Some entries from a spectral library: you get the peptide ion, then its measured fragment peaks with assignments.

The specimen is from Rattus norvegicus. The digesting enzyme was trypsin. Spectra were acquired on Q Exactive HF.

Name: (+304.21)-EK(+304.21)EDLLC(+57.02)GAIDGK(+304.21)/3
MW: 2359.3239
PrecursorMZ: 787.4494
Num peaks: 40
138.055 8
230.170 14
233.180 9
305.214 9 tag ion
323.225 11
451.320 15 y1
508.341 33 y2
623.368 27 y3
727.467 7
736.452 15 y4
807.490 6 y5
847.447 13
864.510 16 y6
950.492 8
954.504 7
1024.542 18 y7
1093.592 7 b4-NH3
1110.628 49 b4
1137.628 7 y8
1179.672 6
1223.712 31 b5
1250.711 8 y9
1336.797 27 b6
1412.771 23
1416.784 26
1462.836 8
1468.831 8 a7
1496.826 13 b7
1553.848 22 b8
1596.890 9 a9
1624.886 29 b9
1695.873 9
1737.970 9 b10
1852.996 13 b11
2039.057 9
2048.085 10
2181.176 9
2199.192 50
2203.205 58
2359.342 100
Probability: 99%

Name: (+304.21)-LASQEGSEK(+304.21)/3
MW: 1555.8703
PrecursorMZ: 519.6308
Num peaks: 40
110.071 7
117.066 5 int GS-CO
145.061 6 int GS
169.061 5
189.087 8 int SE-CO
198.087 7 int SQ-H2O
199.071 7 int SE-H2O
216.098 8 int SQ
217.082 6 int SE
230.170 9
233.180 5
241.082 11
256.093 6
288.195 12
305.214 22 tag ion
323.226 5
367.125 5
388.288 10
390.304 12 a1
418.298 71 b1
451.320 100 y1
489.336 98 b2
548.373 15 a3
558.357 51 b3-H2O
562.352 31 y2-H2O
575.387 6
576.367 51 b3
580.362 39 y2
593.394 13
676.431 11 a4
686.416 20 b4-H2O
704.427 50 b4
706.405 18 y4-H2O
724.416 44 y4
798.429 7
833.469 16 b5
835.447 9 y5-H2O
853.458 11 y5
890.489 6 b6
1333.782 22
Probability: 99%

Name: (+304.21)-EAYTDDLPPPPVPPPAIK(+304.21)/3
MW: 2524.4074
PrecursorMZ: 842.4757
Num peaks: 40
159.092 21
195.113 9 int PP
294.181 6 int PPV
305.214 10 tag ion
323.225 8
391.234 13 int PPPV
434.257 7 b1
440.283 8
451.320 44 y1
460.292 11
468.277 38
488.287 18 int PPPPV
505.294 7 b2
564.404 10 y2
580.362 14
635.441 7 y3
668.357 15 b3
678.414 15
732.494 44 y4
778.426 9
807.457 14
829.546 69 y5
884.432 8 b5
893.452 12
926.599 100 y6
957.451 10
969.547 9
999.459 78 b6
1040.573 12
1068.569 13
1084.549 7 a7
1112.543 45 b7
1167.636 12
1171.532 7
1209.595 10 b8
1219.773 35 y9
1316.826 14 y10
1382.727 14
1413.879 17 y11
1692.885 9
Probability: 99%

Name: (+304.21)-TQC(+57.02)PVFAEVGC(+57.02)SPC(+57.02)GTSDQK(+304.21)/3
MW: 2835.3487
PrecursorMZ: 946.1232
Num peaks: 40
110.071 8
120.081 20 immonium F
169.133 16
323.225 13
348.155 10 int FAE
451.320 20 y1
534.321 14 b2
579.378 21 y2
694.352 74 b3
694.405 11 y3
781.437 26 y4
791.404 13 b4
862.477 25 a5
882.485 9 y5
887.471 8
890.472 100 b5
939.506 20 y6
1037.540 59 b6
1045.541 9
1099.537 12 y7
1108.578 38 b7
1158.625 8
1178.574 9 y8-H2O
1196.589 91 y8
1237.620 37 b8
1283.621 18 y9
1286.683 11
1335.686 10
1393.710 8 b10
1402.741 9
1500.674 13 y11
1549.805 9
1677.867 8
2513.265 12
2657.329 9
2661.340 14
2674.348 51
2679.362 36
2817.468 13
2835.483 69
Probability: 99%

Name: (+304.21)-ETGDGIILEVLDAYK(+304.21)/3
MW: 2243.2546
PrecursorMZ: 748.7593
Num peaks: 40
120.081 11
136.076 5 immonium Y
199.180 3 int II-CO
201.123 3 int EV-CO
227.175 5 int II
229.118 4 int EV
230.170 4
243.134 11 int LE
251.068 4
305.215 5 tag ion
348.256 3
356.218 5 int ILE
388.289 3
406.262 4 a1
449.307 5
451.320 39 y1
538.352 10
614.278 4
614.383 28 y2
685.420 17 y3
707.353 7 b4
764.374 39 b5
766.463 3
800.447 23 y4
849.463 12 a6
867.506 3
876.373 7
877.458 100 b6
911.443 3
913.531 14 y5
990.543 69 b7
1012.600 3 y6
1099.654 3
1103.626 15 b8
1170.691 13
1232.670 12 b9
1241.729 29
1284.771 3
1312.766 32
1425.851 4
Probability: 98%

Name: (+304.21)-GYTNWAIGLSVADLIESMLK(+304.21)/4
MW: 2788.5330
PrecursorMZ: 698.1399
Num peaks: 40
120.081 15
159.092 71 immonium W
204.086 10
274.092 4
300.155 4 int ADL
305.214 7 tag ion
322.241 9
339.202 4
348.256 24
451.320 70 y1
452.283 7
468.246 4
486.255 5
507.224 5
525.267 4
525.299 9 b2
564.404 57 y2
565.367 15
626.347 12 b3
638.407 6
656.362 6
695.445 13 y3
712.437 33
740.390 100 b4
759.492 8
782.476 25 y4
809.411 10
868.447 20
881.448 6
893.508 5 y5-H2O
898.473 13 a5
911.519 24 y5
926.468 33 b5
957.560 6
980.478 5 b6-NH3
997.506 64 b6
1024.603 9 y6
1110.591 17 b7
1167.612 18 b8
1280.696 6 b9
Probability: 99%